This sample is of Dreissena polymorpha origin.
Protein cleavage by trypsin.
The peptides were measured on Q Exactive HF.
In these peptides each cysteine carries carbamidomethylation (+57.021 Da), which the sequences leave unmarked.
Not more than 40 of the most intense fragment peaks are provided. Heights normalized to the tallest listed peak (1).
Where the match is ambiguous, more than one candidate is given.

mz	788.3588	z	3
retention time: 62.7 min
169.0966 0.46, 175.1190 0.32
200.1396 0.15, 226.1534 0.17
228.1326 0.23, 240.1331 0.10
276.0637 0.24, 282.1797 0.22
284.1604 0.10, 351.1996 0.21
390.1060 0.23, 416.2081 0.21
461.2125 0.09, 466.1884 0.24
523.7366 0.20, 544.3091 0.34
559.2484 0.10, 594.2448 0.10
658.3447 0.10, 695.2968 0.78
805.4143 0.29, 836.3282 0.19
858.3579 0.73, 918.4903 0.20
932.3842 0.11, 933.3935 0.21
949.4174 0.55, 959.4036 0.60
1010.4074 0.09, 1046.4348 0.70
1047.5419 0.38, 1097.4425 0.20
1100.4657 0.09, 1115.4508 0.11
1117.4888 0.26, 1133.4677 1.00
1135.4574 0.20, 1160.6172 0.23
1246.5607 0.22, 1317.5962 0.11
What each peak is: y1 +R = 175.1190; y3 +MC = 466.1884; y4 +Q = 594.2448; y5 +T = 695.2968; y6 +Y = 858.3579; y7 +T = 959.4036; y8 +S = 1046.4348; y9 +S = 1133.4677; y10 +L = 1246.5607; y11 +A = 1317.5962; b2 +CD = 276.0637; b3 +N = 390.1060; b7 = 836.3282; b8 +L = 949.4174; b9^2 +P = 523.7366; b10 +A = 1117.4888; b10^2 = 559.2484; y9-H2O = 1115.4508; b8-NH3 = 932.3842; b10-NH3 = 1100.4657; int PA = 169.0966; int NL-CO = 200.1396; int NL = 228.1326; int LPA = 282.1797
First choice: CDNFKGNLPALSSTYTQMCR
Estimated confidence: almost certain
Formula: C98H155N29O33S3
Calculated mass: 2362.0504 Da
Error: +1.8 ppm
Intensity explained: 72%
Backbone bonds with an ion: 14 of 19
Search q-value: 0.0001
Organism: Dreissena polymorpha
Probable co-eluting peptide: STLNIEIFNPKGDK [z=2] - y5 = 544.3091; y6 = 658.3447; y7 = 805.4143; b8 = 918.4903; y9 = 1047.5419